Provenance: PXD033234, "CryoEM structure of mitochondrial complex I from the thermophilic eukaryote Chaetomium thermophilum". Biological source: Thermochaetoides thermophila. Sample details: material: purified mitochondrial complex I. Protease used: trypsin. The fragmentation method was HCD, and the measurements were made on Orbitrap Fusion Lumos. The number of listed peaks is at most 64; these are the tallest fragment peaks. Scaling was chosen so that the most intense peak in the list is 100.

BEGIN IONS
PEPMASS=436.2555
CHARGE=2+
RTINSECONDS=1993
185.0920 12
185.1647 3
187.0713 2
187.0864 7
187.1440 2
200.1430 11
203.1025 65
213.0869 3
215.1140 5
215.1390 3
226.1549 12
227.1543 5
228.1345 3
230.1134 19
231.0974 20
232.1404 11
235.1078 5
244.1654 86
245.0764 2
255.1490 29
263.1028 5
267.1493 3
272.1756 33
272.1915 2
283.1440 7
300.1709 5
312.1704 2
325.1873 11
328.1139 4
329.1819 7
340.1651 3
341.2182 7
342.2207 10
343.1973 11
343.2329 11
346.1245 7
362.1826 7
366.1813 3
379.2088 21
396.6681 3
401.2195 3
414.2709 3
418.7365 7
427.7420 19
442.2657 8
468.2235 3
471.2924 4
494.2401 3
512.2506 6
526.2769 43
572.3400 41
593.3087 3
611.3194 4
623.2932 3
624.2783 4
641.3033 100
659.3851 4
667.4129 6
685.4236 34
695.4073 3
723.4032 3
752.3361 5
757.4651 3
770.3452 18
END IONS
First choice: WLTQVPK 99%
Mods: none
Chemical formula: C42H66N10O10
Calculated mass: 870.4963 Da
Mass error: +0.1 ppm
Bond coverage: 5 of 6
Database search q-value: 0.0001
Protein: Mmc1 C-terminal domain-containing protein (CTHT_0065250, G0SG69)
Precursor neutral mass: 870.496 Da
Annotation:
226.1549 y_2-H2O
244.1654 y_2
272.1756 a_2
300.1709 b_2
325.1873 internal QVP
329.1819 internal TQV
343.1973 internal LTQ
343.2329 y_3
401.2195 b_3
427.7420 precursor-NH3++
442.2657 internal LTQV
471.2924 y_4
512.2506 b_4-NH3
572.3400 y_5
611.3194 b_5-NH3
667.4129 y_6-H2O
685.4236 y_6